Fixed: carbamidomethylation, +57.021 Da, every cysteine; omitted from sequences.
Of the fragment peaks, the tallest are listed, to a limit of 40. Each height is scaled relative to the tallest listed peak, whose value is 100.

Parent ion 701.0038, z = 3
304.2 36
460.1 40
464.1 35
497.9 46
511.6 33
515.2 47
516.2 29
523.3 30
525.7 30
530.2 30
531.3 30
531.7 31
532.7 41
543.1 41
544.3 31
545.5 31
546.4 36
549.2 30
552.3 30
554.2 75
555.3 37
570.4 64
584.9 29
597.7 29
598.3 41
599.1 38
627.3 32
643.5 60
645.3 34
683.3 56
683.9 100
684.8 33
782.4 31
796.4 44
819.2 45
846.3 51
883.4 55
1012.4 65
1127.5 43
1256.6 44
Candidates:
1. RVGVGETM(+15.99)QDESLELHER | almost certain, 99%
Formula: C85H141N27O33S
Calculated mass: 2099.9906 Da
Explained intensity: 32%
Source protein: Ribonuclease, Rne/Rng family (Tery_0483, Q118Y5)
Position in protein: 489-506
Precursor neutral mass: 2099.990 Da
Residues the ladder does not order: R1-E6, T7-M8, L15-H16, E17-R18
Ion assignments:
304.2 36 y2
460.1 40 ?
464.1 35 ?
497.9 46 ?
511.6 33 ?
515.2 47 ?
516.2 29 ?
523.3 30 ?
525.7 30 ?
530.2 30 ?
531.3 30 ?
531.7 31 ?
532.7 41 ?
543.1 41 ?
544.3 31 ?
545.5 31 b10 2+
546.4 36 ?
549.2 30 ?
552.3 30 ?
554.2 75 y4
555.3 37 y4 isotope
570.4 64 ?
584.9 29 ?
597.7 29 ?
598.3 41 b6
599.1 38 ?
627.3 32 ?
643.5 60 ?
645.3 34 ?
683.3 56 y5
683.9 100 ?
684.8 33 ?
782.4 31 ?
796.4 44 y6
819.2 45 ?
846.3 51 b8
883.4 55 y7
1012.4 65 y8
1127.5 43 y9
1256.6 44 ?

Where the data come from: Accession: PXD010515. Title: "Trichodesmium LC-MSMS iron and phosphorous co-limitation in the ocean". Sample organism: Trichodesmium erythraeum IMS101. The protein sample was treated with trypsin for digestion. The data come from Orbitrap Fusion. The fragment scans are low resolution (about ±0.5 m/z).